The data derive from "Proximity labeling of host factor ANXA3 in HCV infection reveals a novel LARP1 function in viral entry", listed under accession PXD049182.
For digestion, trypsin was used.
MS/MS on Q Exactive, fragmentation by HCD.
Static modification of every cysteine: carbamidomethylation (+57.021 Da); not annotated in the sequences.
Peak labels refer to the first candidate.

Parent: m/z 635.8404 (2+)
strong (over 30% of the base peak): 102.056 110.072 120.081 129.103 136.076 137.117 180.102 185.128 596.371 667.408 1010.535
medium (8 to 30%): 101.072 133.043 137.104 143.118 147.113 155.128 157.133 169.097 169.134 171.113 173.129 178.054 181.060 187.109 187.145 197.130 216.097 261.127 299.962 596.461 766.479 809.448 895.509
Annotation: imm. E at 102.056 | y(1) at 185.128 | b(2) at 261.127 | y(6) at 596.371 | y(7) at 667.408 | y(8) at 766.479 | y(9) at 895.509 | y(10) at 1010.535
Possible peptides:
1. LM(ox)DEVAGIVAAR(+10) - secure
Modified residues: oxidation on M2 and a heavy SILAC label on R12
Bonds covered: 6 of 11
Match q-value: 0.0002
Source protein: Cytosolic acyl coenzyme A thioester hydrolase (ACOT7, O00154)